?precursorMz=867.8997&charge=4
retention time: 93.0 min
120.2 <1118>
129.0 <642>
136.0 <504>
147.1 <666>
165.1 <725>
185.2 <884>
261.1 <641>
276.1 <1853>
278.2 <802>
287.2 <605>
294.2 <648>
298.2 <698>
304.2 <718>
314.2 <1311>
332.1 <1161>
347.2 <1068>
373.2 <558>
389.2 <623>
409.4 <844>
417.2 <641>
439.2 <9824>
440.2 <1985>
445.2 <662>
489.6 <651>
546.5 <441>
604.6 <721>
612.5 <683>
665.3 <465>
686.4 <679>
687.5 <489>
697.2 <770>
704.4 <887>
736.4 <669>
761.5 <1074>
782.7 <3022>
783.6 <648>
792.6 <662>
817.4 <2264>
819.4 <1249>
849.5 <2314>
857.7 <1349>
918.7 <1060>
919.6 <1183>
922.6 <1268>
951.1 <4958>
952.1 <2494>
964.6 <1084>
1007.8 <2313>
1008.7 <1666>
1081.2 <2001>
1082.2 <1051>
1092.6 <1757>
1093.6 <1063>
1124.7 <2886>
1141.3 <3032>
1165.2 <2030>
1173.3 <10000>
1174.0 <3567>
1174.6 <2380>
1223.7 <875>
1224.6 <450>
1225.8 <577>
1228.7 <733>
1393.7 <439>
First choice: FRC(+31.99)PEALFQPSFLGMESCGIHETTFNSIM(+15.99)K, likely, 80%; alternatively none of these, unlikely, 20%
Ions assigned: y1 at 147.1, y2 at 294.2, y10 at 1223.7, y10²⁺ at 612.5, y12 at 1393.7, y14²⁺ at 792.6, y16²⁺ at 922.6, y17²⁺ at 951.1, y18²⁺ at 1007.8, y19²⁺ at 1081.2, y21²⁺ at 1173.3, y21³⁺ at 782.7, b2 at 304.2, b3 at 439.2, b5 at 665.3, b6 at 736.4, b7 at 849.5, y3-H2O at 389.2, b2-NH3 at 287.2, y2-H2O or a2 at 276.1, y20²⁺ or b9 at 1124.7, F immonium at 120.2, b3 isotope at 440.2, y10 isotope at 1224.6

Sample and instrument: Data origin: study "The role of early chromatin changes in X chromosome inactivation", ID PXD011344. Species sampled: Mus musculus. Protease: trypsin. MS/MS on Orbitrap Fusion, fragmentation by HCD. Expect fragment mass errors of up to 0.5 m/z.